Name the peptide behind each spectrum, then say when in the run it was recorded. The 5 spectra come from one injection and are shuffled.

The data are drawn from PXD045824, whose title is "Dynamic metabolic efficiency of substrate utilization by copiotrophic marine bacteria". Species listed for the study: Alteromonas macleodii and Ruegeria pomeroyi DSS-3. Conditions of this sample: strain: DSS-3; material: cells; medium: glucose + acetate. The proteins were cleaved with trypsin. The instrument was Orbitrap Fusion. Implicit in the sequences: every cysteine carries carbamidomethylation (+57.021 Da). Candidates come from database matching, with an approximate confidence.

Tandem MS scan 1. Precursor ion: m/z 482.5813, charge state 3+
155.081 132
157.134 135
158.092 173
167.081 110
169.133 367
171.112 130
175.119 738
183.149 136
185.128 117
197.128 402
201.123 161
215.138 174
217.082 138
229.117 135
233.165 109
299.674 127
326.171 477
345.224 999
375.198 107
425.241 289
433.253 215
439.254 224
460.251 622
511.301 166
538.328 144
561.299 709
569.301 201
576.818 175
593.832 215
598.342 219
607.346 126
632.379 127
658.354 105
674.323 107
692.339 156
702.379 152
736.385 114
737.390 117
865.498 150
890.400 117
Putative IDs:
* VPVEISEMTDGIR	99%
Fragment annotation:
155.081 132 ?
157.134 135 ?
158.092 173 y(1)-NH3
167.081 110 ?
169.133 367 a(2)
171.112 130 internal-GI
175.119 738 y(1)
183.149 136 ?
185.128 117 ?
197.128 402 b(2)
201.123 161 internal-IS
215.138 174 ?
217.082 138 internal-SE
229.117 135 internal-VE
233.165 109 ?
299.674 127 ?
326.171 477 internal-PVE
345.224 999 y(3)
375.198 107 ?
425.241 289 b(4)
433.253 215 ?
439.254 224 internal-PVEI
460.251 622 y(4)
511.301 166 ?
538.328 144 b(5)
561.299 709 y(5)
569.301 201 ?
576.818 175 ?
593.832 215 ?
598.342 219 ?
607.346 126 b(6)-H2O
632.379 127 ?
658.354 105 ?
674.323 107 y(6)-H2O
692.339 156 y(6)
702.379 152 ?
736.385 114 b(7)-H2O
737.390 117 ?
865.498 150 ?
890.400 117 y(8)-H2O
Elution time: 92.8 minutes

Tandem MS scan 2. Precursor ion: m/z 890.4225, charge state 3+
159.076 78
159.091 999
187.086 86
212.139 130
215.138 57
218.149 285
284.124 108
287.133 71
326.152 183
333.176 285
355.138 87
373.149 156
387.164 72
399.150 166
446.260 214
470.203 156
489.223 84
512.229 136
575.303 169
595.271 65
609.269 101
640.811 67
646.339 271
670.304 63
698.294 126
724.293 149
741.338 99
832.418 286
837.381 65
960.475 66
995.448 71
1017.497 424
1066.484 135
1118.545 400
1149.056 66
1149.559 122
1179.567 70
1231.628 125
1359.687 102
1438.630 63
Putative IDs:
* ADWPPMPADDLTGALTGQWAEIDAK	99%
Fragment annotation:
159.076 78 a(2)
159.091 999 imm. W
187.086 86 ?
212.139 130 ?
215.138 57 internal-LT
218.149 285 y(2)
284.124 108 internal-PAD
287.133 71 internal-TGQ
326.152 183 internal-PPM
333.176 285 y(3)
355.138 87 b(3)-H2O
373.149 156 b(3)
387.164 72 internal-WAE
399.150 166 internal-PADD
446.260 214 y(4)
470.203 156 b(4)
489.223 84 ?
512.229 136 internal-WPPM
575.303 169 y(5)
595.271 65 ?
609.269 101 internal-PPMPAD
640.811 67 ?
646.339 271 y(6)
670.304 63 a(6)
698.294 126 b(6)
724.293 149 ?
741.338 99 ?
832.418 286 y(7)
837.381 65 ?
960.475 66 y(8)
995.448 71 ?
1017.497 424 y(9)
1066.484 135 ?
1118.545 400 y(10)
1149.056 66 y(22)(2+)
1149.559 122 y(22)(2+) 13C
1179.567 70 ?
1231.628 125 y(11)
1359.687 102 y(13)
1438.630 63 b(14)
Elution time: 135.6 minutes

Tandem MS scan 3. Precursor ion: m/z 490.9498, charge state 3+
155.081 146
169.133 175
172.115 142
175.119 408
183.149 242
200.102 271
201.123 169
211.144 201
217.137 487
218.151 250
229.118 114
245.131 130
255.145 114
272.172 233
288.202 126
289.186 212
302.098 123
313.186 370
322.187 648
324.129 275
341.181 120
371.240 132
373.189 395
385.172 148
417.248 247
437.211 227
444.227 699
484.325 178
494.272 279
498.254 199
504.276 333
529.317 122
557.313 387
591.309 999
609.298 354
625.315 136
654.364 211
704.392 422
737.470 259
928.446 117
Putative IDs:
* MIQALPLLSSGAAAK	99%
Fragment annotation:
155.081 146 ?
169.133 175 ?
172.115 142 ?
175.119 408 ?
183.149 242 internal-LP-CO
200.102 271 internal-QA
201.123 169 y(2)-NH3
211.144 201 internal-LP
217.137 487 a(2)
218.151 250 y(2)
229.118 114 ?
245.131 130 b(2)
255.145 114 ?
272.172 233 ?
288.202 126 ?
289.186 212 y(3)
302.098 123 ?
313.186 370 internal-IQA
322.187 648 ?
324.129 275 ?
341.181 120 ?
371.240 132 ?
373.189 395 b(3)
385.172 148 ?
417.248 247 y(5)
437.211 227 ?
444.227 699 b(4)
484.325 178 ?
494.272 279 ?
498.254 199 ?
504.276 333 y(6)
529.317 122 a(5)
557.313 387 b(5)
591.309 999 y(7)
609.298 354 ?
625.315 136 ?
654.364 211 b(6)
704.392 422 y(8)
737.470 259 ?
928.446 117 ?
Elution time: 100.8 minutes

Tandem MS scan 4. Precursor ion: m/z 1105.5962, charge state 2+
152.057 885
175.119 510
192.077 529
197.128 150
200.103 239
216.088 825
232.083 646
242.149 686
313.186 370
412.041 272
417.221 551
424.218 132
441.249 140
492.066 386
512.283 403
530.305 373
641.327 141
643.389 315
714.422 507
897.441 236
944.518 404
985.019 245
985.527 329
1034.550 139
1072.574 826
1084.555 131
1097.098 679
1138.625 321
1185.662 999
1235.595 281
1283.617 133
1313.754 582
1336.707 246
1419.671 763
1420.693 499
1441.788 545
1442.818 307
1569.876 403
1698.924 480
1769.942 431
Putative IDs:
* AAVAQAEQQKLQTEALLNQR	99%
Fragment annotation:
152.057 885 ?
175.119 510 y(1)
192.077 529 ?
197.128 150 ?
200.103 239 internal-AQ
216.088 825 ?
232.083 646 ?
242.149 686 b(3)
313.186 370 b(4)
412.041 272 ?
417.221 551 y(3)
424.218 132 b(5)-NH3
441.249 140 b(5)
492.066 386 ?
512.283 403 b(6)
530.305 373 y(4)
641.327 141 b(7)
643.389 315 y(5)
714.422 507 y(6)
897.441 236 b(9)
944.518 404 y(8)
985.019 245 y(17)(2+)
985.527 329 y(17)(2+) 13C
1034.550 139 y(18)(2+)
1072.574 826 y(9)
1084.555 131 ?
1097.098 679 p-NH3(2+)
1138.625 321 b(11)
1185.662 999 y(10)
1235.595 281 ?
1283.617 133 ?
1313.754 582 y(11)
1336.707 246 ?
1419.671 763 ?
1420.693 499 ?
1441.788 545 ?
1442.818 307 ?
1569.876 403 y(13)
1698.924 480 y(14)
1769.942 431 y(15)
Elution time: 75.1 minutes

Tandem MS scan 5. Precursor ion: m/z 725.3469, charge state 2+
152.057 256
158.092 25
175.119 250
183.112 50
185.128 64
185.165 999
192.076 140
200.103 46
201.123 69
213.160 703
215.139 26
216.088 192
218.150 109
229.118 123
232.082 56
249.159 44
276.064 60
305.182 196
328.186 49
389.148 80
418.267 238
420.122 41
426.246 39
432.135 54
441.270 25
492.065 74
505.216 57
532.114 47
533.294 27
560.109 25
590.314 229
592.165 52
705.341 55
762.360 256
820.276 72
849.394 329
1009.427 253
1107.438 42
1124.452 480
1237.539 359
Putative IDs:
* IVIDCSGDGDISAK	99%
Fragment annotation:
152.057 256 ?
158.092 25 ?
175.119 250 ?
183.112 50 ?
185.128 64 ?
185.165 999 a(2)
192.076 140 ?
200.103 46 ?
201.123 69 y(2)-NH3
213.160 703 b(2)
215.139 26 ?
216.088 192 ?
218.150 109 y(2)
229.118 123 internal-ID
232.082 56 ?
249.159 44 ?
276.064 60 internal-DC
305.182 196 y(3)
328.186 49 internal-VID
389.148 80 internal-IDC
418.267 238 y(4)
420.122 41 internal-DCSG
426.246 39 ?
432.135 54 ?
441.270 25 b(4)
492.065 74 ?
505.216 57 y(10)(2+)
532.114 47 ?
533.294 27 y(5)
560.109 25 ?
590.314 229 y(6)
592.165 52 ?
705.341 55 y(7)
762.360 256 y(8)
820.276 72 ?
849.394 329 y(9)
1009.427 253 y(10)
1107.438 42 ?
1124.452 480 y(11)
1237.539 359 y(12)
Elution time: 63.2 minutes